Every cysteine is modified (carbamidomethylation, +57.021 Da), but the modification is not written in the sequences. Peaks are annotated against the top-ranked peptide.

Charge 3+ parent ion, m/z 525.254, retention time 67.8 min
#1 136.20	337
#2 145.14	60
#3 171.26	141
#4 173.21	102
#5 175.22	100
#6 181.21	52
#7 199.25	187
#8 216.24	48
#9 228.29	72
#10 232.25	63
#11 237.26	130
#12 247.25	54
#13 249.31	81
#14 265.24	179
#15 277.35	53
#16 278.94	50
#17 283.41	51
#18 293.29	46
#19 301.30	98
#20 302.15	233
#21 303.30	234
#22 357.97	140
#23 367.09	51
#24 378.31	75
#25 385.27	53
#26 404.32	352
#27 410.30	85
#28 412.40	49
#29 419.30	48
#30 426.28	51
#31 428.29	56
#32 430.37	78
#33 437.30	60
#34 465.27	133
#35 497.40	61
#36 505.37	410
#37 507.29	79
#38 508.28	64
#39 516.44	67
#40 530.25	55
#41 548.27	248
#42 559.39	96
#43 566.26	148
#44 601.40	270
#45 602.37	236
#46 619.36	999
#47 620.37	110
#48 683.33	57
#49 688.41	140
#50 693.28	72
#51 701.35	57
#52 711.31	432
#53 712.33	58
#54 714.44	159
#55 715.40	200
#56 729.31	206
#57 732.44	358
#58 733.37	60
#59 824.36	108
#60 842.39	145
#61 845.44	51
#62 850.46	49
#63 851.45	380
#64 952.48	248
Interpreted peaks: 175.22 y1, 232.25 y2, 303.30 y3, 404.32 y4, 505.37 y5, 619.36 y6, 732.44 y7, 845.44 y8, 173.21 b2, 302.15 b3, 465.27 b4, 566.26 b5, 729.31 b6, 842.39 b7, 601.40 y6-H2O, 714.44 y7-H2O, 715.40 y7-NH3, 357.97 y7-H2O++, 548.27 b5-H2O, 711.31 b6-H2O, 824.36 b7-H2O, 145.14 a2, 136.20 immonium Y, 620.37 y6 isotope, 733.37 y7 isotope
Proposed peptide: N[Deamidated]GEYTYIINTTAGR (0.98)
Modifications: deamidation on N1; Molecular formula: C68H104N18O25; Theoretical neutral mass: 1572.7420 Da; Intensity explained: 61%; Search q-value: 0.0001; Neutral mass: 1572.740 Da; Residues whose order the peaks leave open: N1-G2

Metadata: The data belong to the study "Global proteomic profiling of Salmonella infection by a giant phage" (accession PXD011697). Experimental condition: organism: Salmonella enterica serovar Typhimurium; material: cells; medium: M9CA medium with glucose. The protease used was trypsin. Recorded on Orbitrap Fusion Lumos. Fragment masses are of low resolution, good to about 0.5 m/z.